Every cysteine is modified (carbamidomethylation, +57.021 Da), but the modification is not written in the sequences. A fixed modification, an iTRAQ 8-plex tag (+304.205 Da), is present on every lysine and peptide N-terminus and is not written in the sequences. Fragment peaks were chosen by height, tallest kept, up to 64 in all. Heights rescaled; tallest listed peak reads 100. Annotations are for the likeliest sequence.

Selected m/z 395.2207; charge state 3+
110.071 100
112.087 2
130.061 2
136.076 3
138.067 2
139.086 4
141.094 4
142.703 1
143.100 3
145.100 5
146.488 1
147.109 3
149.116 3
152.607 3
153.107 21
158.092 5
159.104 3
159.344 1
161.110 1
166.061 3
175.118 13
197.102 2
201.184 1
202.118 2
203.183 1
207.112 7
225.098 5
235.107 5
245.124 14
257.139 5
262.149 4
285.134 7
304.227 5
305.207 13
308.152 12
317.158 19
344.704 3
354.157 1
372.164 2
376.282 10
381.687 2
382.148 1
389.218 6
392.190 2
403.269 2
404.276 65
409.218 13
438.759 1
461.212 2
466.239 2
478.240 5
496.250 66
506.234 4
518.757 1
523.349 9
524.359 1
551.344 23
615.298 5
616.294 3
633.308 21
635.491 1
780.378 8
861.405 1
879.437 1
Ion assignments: 110.071 is imm(H), 112.087 is imm(R-NH3), 158.092 is y1-NH3, 175.118 is y1, 197.102 is int. HS-CO, 207.112 is int. SF-CO, 225.098 is int. HS, 235.107 is int. SF, 245.124 is y2-NH3, 257.139 is int. FH-CO, 262.149 is y2, 285.134 is int. FH, 305.207 is tag ion, 308.152 is y5-H2O++, 317.158 is y5++, 344.704 is b3++, 354.157 is int. FHS-H2O, 372.164 is int. FHS, 376.282 is a1, 381.687 is y6-H2O++, 389.218 is precursor-H2O+++, 392.190 is y3-NH3, 404.276 is b1, 409.218 is y3, 478.240 is y4-H2O, 496.250 is y4, 523.349 is a2, 524.359 is a2 isotope, 551.344 is b2, 615.298 is y5-H2O, 616.294 is y5-H2O isotope, 633.308 is y5, 780.378 is y6
Sequences that fit:
  VFHSFSR, high
Formula: C48[13C]7H82N15[15N]O13
Share of listed intensity explained: 83%
Bond coverage: 6 of 6
Precursor neutral mass: 1182.640 Da

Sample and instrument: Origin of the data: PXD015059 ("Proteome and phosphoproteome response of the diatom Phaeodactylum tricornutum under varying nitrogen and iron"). The material is from Phaeodactylum tricornutum. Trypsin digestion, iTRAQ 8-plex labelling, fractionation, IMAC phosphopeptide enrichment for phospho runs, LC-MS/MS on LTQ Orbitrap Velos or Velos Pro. Sample conditions: material: cells; fraction: fraction 2. The peptides were measured on LTQ Orbitrap Velos.